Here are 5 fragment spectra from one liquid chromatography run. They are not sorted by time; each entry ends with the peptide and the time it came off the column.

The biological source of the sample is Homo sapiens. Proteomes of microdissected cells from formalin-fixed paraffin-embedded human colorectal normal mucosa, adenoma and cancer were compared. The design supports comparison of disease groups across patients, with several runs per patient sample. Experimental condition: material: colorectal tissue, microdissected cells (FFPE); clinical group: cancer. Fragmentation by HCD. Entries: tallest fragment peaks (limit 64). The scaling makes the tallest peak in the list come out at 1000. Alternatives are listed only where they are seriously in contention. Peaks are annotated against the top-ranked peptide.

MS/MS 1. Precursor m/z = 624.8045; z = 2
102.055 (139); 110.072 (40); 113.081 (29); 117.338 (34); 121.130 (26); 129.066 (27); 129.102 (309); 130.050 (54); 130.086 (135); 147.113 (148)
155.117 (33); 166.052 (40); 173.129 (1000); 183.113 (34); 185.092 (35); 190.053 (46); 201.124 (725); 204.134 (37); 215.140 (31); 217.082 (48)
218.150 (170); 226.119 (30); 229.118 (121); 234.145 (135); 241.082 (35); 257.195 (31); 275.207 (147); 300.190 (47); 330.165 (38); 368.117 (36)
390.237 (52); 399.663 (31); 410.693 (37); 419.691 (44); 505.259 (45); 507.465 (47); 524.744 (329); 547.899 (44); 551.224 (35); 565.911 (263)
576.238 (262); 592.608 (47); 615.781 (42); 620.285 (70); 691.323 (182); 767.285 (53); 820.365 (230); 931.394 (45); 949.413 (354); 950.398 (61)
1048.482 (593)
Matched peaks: [(173.129, "a2"), (201.124, "b2"), (1048.482, "y9"), (949.413, "y8"), (524.744, "y9^2"), (129.102, "y1-H2O"), (820.365, "y7"), (691.323, "y6"), (147.113, "y1"), (275.207, "y2"), (102.055, "imm. E"), (130.086, "y1-NH3"), (229.118, "VE internal"), (620.285, "y5"), (390.237, "y3"), (300.190, "b3"), (505.259, "y4"), (931.394, "y8-H2O"), (410.693, "y7^2"), (183.113, "b2-H2O"), (257.195, "y2-H2O")]
Likeliest peptide: TVVEEADDDKK (99%)
tR = 27.5 min

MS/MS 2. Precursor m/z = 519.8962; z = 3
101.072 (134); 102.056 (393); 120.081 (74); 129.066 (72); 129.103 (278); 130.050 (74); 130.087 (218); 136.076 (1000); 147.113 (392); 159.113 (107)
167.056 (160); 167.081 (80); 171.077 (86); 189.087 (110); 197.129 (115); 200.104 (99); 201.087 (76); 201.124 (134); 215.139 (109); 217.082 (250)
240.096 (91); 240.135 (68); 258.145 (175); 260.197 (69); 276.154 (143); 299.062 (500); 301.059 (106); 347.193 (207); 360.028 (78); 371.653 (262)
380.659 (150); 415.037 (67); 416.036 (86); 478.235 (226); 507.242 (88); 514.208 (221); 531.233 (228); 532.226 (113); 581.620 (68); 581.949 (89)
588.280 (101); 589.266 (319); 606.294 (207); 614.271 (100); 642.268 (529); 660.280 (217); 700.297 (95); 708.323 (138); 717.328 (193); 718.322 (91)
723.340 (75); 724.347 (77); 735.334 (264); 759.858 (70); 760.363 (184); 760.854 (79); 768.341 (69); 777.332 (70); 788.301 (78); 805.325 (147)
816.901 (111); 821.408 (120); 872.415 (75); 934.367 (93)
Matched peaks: [(136.076, "imm. Y"), (642.268, "b5-H2O"), (102.056, "a1"), (147.113, "y1"), (589.266, "y5-NH3"), (129.103, "y1-H2O"), (735.334, "y6"), (531.233, "MRDQ internal"), (478.235, "y4"), (130.087, "y1-NH3"), (660.280, "b5"), (606.294, "y5"), (347.193, "y3"), (717.328, "y6-H2O"), (258.145, "y2-H2O"), (805.325, "b6-H2O"), (276.154, "y2"), (101.072, "imm. Q"), (588.280, "y5-H2O"), (934.367, "b7-H2O"), (201.087, "AE internal")]
Likeliest peptide: EMRDQYEQMAEK (99%)
tR = 60.4 min

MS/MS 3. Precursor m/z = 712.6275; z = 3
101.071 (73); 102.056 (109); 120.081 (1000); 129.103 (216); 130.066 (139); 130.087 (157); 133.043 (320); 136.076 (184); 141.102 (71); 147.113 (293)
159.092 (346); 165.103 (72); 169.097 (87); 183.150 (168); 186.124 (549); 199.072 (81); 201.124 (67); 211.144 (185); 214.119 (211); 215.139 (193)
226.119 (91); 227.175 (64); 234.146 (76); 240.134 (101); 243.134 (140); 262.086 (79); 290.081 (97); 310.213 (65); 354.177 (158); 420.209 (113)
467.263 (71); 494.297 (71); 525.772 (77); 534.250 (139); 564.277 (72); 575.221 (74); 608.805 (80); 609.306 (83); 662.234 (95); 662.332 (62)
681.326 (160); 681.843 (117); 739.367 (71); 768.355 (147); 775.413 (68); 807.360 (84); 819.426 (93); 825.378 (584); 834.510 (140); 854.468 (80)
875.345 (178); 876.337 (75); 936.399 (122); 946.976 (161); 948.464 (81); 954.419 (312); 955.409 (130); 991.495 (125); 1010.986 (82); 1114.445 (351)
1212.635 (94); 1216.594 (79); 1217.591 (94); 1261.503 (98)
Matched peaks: [(120.081, "imm. F"), (825.378, "y8"), (186.124, "a2"), (1114.445, "y10"), (159.092, "imm. W"), (133.043, "imm. C(cam)"), (954.419, "y9"), (147.113, "y1"), (129.103, "y1-H2O"), (214.119, "b2"), (875.345, "b7"), (681.326, "y6"), (130.087, "y1-NH3"), (768.355, "y7"), (534.250, "y5"), (130.066, "y2-NH3^2"), (936.399, "y9-H2O"), (420.209, "y4"), (102.056, "imm. E"), (1261.503, "y11"), (290.081, "C(+57.02)E internal"), (807.360, "y8-H2O"), (262.086, "C(+57.02)E-CO internal"), (575.221, "b5")]
Likeliest peptide: NVSNC(+57.02)NWFC(+57.02)EGSFNGSEK (99%)
tR = 129.2 min

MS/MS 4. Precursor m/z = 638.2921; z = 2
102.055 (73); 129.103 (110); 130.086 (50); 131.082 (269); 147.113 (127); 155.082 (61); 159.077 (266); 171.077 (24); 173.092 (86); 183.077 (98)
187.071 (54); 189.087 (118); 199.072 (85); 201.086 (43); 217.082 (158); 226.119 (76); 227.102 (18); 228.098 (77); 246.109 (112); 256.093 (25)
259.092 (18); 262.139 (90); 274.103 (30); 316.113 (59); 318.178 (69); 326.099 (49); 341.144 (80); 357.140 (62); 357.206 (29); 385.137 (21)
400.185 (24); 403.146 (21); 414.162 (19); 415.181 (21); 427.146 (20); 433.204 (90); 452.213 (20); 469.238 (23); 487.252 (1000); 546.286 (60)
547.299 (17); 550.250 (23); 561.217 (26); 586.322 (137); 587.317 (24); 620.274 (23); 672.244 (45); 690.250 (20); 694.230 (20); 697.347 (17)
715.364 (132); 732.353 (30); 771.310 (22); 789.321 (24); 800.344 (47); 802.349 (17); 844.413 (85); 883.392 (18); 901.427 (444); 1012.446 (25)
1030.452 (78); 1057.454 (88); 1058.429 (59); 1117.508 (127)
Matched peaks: [(487.252, "y4"), (901.427, "y8"), (131.082, "a2"), (159.077, "b2"), (217.082, "SE internal"), (586.322, "y5"), (715.364, "y6"), (147.113, "y1"), (1117.508, "y10"), (189.087, "SE-CO internal"), (246.109, "b3"), (129.103, "y1-H2O"), (262.139, "y2"), (844.413, "y7"), (199.072, "SE-H2O internal"), (341.144, "PQD internal"), (228.098, "b3-H2O"), (226.119, "PQ internal"), (102.055, "imm. E"), (357.140, "b4-H2O"), (316.113, "EGE internal"), (187.071, "EG internal"), (130.086, "y1-NH3"), (672.244, "b7-H2O"), (274.103, "SEG internal"), (561.217, "b6"), (1012.446, "y9-H2O"), (256.093, "SEG-H2O internal"), (789.321, "b8"), (469.238, "y4-H2O"), (550.250, "y10-H2O^2"), (771.310, "b8-H2O"), (403.146, "SEGE internal"), (415.181, "GEEV internal"), (690.250, "b7"), (414.162, "b5-H2O"), (259.092, "EE internal"), (697.347, "y6-H2O")]
Likeliest peptide: SASEGEEVPQDK (99%)
tR = 31.9 min

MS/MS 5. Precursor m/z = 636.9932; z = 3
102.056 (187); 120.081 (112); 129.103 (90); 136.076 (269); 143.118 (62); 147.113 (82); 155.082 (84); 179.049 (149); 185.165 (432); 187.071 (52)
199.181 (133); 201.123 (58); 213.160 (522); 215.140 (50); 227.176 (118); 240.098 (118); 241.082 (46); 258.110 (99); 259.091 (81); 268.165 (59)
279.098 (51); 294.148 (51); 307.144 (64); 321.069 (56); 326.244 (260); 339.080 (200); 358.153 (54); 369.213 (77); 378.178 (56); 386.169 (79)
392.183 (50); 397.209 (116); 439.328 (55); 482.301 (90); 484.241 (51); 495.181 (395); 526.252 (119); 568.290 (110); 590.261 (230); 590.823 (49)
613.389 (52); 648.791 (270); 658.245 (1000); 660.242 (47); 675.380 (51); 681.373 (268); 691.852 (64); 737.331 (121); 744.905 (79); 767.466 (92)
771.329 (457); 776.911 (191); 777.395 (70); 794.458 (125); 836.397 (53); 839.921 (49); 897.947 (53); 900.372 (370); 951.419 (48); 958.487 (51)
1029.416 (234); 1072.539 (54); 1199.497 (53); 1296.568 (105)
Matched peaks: [(658.245, "y4"), (213.160, "b2"), (771.329, "y5"), (185.165, "a2"), (495.181, "y3"), (900.372, "y6"), (648.791, "y10^2"), (136.076, "imm. Y"), (326.244, "b3"), (1029.416, "y7"), (339.080, "y2"), (102.056, "imm. E"), (179.049, "y1"), (199.181, "LL-CO internal"), (526.252, "PGLEE internal"), (227.176, "LL internal"), (397.209, "PGLE internal"), (1296.568, "y10"), (767.466, "b8"), (155.082, "PG internal"), (259.091, "EE internal"), (386.169, "y5^2"), (268.165, "PGL internal"), (201.123, "LS internal"), (321.069, "y2-H2O"), (439.328, "b4"), (613.389, "b6"), (241.082, "EE-H2O internal")]
Likeliest peptide: VLLLSSPGLEELYRC(+57.02)C(+57.02) (99%)
tR = 195.3 min